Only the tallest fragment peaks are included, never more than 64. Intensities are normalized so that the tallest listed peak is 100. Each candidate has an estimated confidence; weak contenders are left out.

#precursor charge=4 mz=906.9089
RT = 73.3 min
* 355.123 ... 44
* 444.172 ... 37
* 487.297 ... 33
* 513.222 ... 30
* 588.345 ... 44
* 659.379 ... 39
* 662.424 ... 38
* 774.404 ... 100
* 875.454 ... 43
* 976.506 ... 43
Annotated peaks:
  774.404 y8
  588.345 y6
  355.123 b3-H2O
  875.454 y9
  976.506 y10
  659.379 y7
  444.172 b4
  487.297 y5
Likeliest peptide: EDQAPDEDEEGPPPAM[Oxidation]PARPTATTETTDATAAAVR (tentative, 60%)

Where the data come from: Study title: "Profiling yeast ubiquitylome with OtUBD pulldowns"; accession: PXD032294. The sample was taken from Saccharomyces cerevisiae. Conditions of this sample: material: whole cell lysate, affinity pulldown eluate; medium: YPD; time: mid-exponential phase. Proteins were cut into peptides with trypsin. These spectra were measured on Q Exactive.